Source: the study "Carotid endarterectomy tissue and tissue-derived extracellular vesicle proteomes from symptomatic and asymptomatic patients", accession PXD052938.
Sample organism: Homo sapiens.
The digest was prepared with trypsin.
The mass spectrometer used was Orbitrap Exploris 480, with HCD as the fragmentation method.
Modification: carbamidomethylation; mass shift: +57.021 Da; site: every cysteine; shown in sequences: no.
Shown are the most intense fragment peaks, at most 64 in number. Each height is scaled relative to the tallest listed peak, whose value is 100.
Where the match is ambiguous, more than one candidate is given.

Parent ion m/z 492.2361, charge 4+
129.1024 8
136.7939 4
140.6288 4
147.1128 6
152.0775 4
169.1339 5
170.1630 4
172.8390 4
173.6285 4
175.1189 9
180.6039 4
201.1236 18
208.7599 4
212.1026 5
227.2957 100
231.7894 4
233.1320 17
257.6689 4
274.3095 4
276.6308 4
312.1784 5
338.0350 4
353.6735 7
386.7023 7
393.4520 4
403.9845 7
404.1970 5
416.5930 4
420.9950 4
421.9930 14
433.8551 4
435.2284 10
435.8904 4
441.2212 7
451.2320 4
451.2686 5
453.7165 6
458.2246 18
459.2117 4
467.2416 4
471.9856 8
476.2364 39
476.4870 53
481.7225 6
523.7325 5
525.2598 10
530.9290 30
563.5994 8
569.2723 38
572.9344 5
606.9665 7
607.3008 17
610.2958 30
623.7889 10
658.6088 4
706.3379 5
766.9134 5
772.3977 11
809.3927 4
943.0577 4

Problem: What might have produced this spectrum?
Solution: {"M(+15.99)IDERQQELTHQEHR": 0.99}

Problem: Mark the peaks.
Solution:
y1 175.1189
a2 233.1320
y4-NH3 2+ 276.6308
y2 312.1784
y5 2+ 353.6735
y6 2+ 404.1970
y3 441.2212
b7 2+ 459.2117
precursor-CH4SO 4+ 476.2364
precursor-CH4SO 4+ isotope 476.4870
b8 2+ 523.7325
y8 2+ 525.2598
y12 3+ 530.9290
y14 3+ 606.9665
y5 706.3379

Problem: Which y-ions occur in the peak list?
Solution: y1, y2, y3, y5, y6, y8, y12 and y14.

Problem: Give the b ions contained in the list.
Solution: b7 and b8.

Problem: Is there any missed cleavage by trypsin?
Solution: After R5; 1 in total.

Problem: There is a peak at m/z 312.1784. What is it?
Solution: mz=312.1784; ion=y2; description=the last 2 residues (HR), charge 1+